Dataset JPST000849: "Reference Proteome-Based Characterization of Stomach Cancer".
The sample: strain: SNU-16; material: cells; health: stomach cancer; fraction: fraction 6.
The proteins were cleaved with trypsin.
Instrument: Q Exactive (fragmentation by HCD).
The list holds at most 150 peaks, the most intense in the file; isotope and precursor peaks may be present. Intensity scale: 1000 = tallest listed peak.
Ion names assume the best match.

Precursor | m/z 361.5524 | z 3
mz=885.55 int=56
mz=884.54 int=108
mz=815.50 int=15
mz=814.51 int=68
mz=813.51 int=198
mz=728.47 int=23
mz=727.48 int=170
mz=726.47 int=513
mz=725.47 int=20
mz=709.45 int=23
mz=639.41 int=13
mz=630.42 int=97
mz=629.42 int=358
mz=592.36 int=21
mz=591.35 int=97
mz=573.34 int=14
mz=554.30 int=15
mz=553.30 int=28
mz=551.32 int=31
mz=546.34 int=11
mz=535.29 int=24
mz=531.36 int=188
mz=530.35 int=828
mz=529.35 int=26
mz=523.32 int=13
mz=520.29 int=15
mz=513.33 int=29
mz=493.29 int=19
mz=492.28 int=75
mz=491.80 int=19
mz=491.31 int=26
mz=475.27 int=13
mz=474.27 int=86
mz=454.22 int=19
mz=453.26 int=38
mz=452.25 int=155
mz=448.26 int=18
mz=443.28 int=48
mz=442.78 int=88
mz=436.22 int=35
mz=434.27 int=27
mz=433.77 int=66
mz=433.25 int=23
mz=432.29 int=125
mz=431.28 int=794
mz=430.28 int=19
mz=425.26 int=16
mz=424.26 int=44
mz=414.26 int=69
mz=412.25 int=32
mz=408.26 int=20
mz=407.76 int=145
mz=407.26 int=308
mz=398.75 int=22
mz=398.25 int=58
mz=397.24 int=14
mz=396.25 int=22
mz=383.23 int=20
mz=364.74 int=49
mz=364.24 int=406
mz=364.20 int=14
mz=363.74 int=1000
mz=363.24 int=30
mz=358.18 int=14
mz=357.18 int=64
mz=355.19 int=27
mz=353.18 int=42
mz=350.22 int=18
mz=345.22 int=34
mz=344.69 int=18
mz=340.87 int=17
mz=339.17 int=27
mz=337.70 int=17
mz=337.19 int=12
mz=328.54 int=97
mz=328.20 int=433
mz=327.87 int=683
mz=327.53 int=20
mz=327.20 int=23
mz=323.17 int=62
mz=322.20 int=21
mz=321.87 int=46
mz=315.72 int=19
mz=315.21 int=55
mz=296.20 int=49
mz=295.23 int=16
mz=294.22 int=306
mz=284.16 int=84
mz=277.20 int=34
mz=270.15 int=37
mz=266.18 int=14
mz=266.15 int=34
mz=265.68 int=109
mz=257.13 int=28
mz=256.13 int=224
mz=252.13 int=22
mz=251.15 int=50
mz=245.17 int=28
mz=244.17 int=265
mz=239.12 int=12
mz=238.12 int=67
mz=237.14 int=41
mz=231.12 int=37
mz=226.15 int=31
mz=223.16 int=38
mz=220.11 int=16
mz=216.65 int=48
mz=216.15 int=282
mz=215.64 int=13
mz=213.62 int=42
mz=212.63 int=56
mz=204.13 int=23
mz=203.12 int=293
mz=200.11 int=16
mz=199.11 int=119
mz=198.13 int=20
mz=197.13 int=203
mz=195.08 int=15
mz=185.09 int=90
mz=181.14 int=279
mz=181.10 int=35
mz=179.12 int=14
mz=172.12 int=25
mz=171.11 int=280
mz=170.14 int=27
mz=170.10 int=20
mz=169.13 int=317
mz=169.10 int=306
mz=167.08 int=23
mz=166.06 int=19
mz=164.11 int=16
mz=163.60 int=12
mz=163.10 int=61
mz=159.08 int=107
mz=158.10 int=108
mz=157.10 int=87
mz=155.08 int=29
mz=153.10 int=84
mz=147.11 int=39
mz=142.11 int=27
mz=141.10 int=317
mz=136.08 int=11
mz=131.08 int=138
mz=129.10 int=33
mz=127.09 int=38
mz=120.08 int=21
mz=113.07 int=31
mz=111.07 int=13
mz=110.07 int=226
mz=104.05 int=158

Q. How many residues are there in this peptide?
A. 10 amino acid residues.

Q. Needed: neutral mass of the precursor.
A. Neutral mass = 3 × (m/z − 1.00728) = 1081.635 Da.

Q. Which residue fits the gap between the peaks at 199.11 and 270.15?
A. The observed gap, 71.04, agrees with the residue mass of alanine (A), 71.04.

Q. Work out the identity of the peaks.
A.
imm H: 110.07
imm H iso1: 111.07
AS-28 internal: 131.08
PA-28 internal: 141.10
PA-28 internal iso1: 142.11
SP-28 internal: 157.10
AS internal: 159.08
y1-17: 164.11
SP-18 internal: 167.08
PA internal: 169.10
PV-28 internal: 169.13
PA internal iso1: 170.10
PV-28 internal iso1: 170.14
a2: 171.11
a2 iso1: 172.12
b2-18: 181.10
y1: 181.14
SP internal: 185.09
PV internal: 197.13
PV internal iso1: 198.13
b2: 199.11
b2 iso1: 200.11
y3^2+: 216.15
y3^2+ iso1: 216.65
HI-28 internal: 223.16
VH internal: 237.14
PAS-18 internal: 238.12
PAS-18 internal iso1: 239.12
HI internal: 251.15
b3-18: 252.13
PAS internal: 256.13
PAS internal iso1: 257.13
y4^2+: 265.68
SPV-18 internal: 266.15
y4^2+ iso1: 266.18
b3: 270.15
y2-17: 277.20
SPV internal: 284.16
y2: 294.22
y2 iso1: 295.23
PVV internal: 296.20
y5^2+: 315.21
y5^2+ iso1: 315.72
y9^3+: 327.87
y9^3+ iso1: 328.20
y9^3+ iso2: 328.54
b4-18: 339.17
VHI internal: 350.22
PASP internal: 353.18
b4: 357.18
b4 iso1: 358.18
y6^2+: 363.74
y6^2+ iso1: 364.24
y6^2+ iso2: 364.74
SPVV internal: 383.23
y7-18^2+: 398.25
y7-18^2+ iso1: 398.75
y7^2+: 407.26
y7^2+ iso1: 407.76
y7^2+ iso2: 408.26
y3-17: 414.26
y3: 431.28
y3 iso1: 432.29
y8-18^2+: 433.77
y8-18^2+ iso1: 434.27
b5-18: 436.22
y8^2+: 442.78
y8^2+ iso1: 443.28
PASPV internal: 452.25
PASPV internal iso1: 453.26
y4-17: 513.33
y4: 530.35
y4 iso1: 531.36
b6-18: 535.29
PVVHI internal: 546.34
PASPVV internal: 551.32
b6: 553.30
b6 iso1: 554.30
y5: 629.42
y5 iso1: 630.42
y6-17: 709.45
y6: 726.47
y6 iso1: 727.48
y7: 813.51
y7 iso1: 814.51
y8: 884.54
y8 iso1: 885.55

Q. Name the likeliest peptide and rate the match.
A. TPASPVVHIR(+6)
Match probability: 99%
Not ruled out: none found